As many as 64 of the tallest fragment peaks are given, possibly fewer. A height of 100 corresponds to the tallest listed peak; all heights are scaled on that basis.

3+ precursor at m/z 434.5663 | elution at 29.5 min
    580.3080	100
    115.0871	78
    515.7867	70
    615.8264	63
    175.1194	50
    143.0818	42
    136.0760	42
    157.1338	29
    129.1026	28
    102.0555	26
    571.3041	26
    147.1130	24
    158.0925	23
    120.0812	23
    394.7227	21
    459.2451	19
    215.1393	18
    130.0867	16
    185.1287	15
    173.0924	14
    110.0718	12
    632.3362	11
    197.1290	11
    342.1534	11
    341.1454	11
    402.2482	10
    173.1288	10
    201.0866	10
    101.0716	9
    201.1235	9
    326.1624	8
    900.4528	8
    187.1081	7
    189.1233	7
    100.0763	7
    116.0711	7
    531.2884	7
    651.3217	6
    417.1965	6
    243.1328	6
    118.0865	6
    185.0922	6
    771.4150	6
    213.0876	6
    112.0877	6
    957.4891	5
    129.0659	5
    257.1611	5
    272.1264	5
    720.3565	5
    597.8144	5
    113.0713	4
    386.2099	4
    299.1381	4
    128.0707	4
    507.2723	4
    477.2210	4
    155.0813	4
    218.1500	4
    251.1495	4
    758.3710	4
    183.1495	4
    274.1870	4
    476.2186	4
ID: AAELERTEQVR
Estimated probability: 99%
Also possible: -
Modified residues: none
Formula: C53H92N18O20
Error: +2.7 ppm
Backbone bonds with an ion: 10 of 10
Protein: Aquaporin-9 (aqp-7, A0A6V7QYI0)
Cleavage: one end was not made by the enzyme
Order not shown by the fragments: none
What each peak is: Q immonium = 101.0716 | E immonium = 102.0555 | R-NH3 immonium = 112.0877 | a2+ = 115.0871 | b2+ = 143.0818 | y1-NH3+ = 158.0925 | int(AE-CO) = 173.0924 | y1+ = 175.1194 | int(AE) = 201.0866 | int(EL-CO) = 215.1393 | int(EL) = 243.1328 | y2-NH3+ = 257.1611 | b3+ = 272.1264 | y2+ = 274.1870 | y6++ = 394.7227 | y3+ = 402.2482 | y7++ = 459.2451 | y8-NH3++ = 507.2723 | y8++ = 515.7867 | y4+ = 531.2884 | y9-H2O++ = 571.3041 | y9++ = 580.3080 | y10++ = 615.8264 | y5+ = 632.3362 | y6-NH3+ = 771.4150 | b8+ = 900.4528

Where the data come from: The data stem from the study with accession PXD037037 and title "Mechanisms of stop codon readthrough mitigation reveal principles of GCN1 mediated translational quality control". Species in the dataset: Caenorhabditis elegans and Homo sapiens. The proteins underwent trypsin digestion. Peptides were fragmented with HCD and the spectra were recorded on Q Exactive HF.